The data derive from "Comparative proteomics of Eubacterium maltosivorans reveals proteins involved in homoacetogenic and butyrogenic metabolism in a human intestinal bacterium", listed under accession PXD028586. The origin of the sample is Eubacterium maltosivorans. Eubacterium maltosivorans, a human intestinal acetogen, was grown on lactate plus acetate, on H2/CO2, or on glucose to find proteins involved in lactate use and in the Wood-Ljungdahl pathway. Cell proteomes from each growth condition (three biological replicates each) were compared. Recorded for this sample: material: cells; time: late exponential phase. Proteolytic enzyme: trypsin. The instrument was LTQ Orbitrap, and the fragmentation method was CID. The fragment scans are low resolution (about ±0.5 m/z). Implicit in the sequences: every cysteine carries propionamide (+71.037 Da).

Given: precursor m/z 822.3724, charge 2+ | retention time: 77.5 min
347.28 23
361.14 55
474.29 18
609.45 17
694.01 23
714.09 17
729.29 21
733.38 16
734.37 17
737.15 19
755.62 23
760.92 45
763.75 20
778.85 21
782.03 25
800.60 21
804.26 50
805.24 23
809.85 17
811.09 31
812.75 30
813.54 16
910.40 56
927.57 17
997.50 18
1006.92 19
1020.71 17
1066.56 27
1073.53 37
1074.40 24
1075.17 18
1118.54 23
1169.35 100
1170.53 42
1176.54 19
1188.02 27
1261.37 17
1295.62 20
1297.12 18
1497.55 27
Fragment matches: no assignments
Peptide call: not identified
Neutral mass: 1642.730 Da